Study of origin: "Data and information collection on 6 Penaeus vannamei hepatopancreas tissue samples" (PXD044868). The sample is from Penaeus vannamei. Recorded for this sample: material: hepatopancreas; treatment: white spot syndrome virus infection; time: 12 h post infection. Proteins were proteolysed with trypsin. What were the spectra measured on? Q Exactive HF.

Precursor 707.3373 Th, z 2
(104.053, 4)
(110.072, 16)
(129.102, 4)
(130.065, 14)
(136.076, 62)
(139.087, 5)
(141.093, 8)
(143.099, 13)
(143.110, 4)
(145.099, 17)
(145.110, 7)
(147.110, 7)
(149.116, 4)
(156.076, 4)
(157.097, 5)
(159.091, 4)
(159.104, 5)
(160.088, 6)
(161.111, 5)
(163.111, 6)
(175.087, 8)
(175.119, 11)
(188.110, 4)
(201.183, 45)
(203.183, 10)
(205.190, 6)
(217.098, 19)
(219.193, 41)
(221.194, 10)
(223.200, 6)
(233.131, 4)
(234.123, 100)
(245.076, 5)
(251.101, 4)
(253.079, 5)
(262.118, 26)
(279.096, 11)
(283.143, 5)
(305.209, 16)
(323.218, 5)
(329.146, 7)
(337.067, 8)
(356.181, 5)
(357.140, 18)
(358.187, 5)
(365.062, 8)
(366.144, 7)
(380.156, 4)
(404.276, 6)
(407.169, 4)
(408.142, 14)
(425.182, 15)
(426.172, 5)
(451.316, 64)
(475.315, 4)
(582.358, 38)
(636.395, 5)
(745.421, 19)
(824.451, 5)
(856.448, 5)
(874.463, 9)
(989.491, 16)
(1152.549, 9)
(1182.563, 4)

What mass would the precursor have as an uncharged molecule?
With 1.00728 as the proton mass, (m/z − 1.00728) × 2 = 1412.660 Da.

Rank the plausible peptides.
NFYDEYMK(itraq8) (firm, 99%)

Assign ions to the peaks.
a2+ 234.123 | y1+ 451.316 | immonium Y 136.076 | y2+ 582.358 | b2+ 262.118 | y3+ 745.421 | y5+ 989.491 | b3+ 425.182 | YDE internal 408.142 | YD internal 279.096 | y6+ 1152.549 | y4+ 874.463 | DE internal 245.076 | y4-H2O+ 856.448 | b3-H2O+ 407.169 | immonium M 104.053 | YD-CO internal 251.101

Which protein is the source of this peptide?
Dolichyl-diphosphooligosaccharide--protein glycosyltransferase subunit DAD1 (C7M84_006541, A0A3R7P460), residues 12 to 19.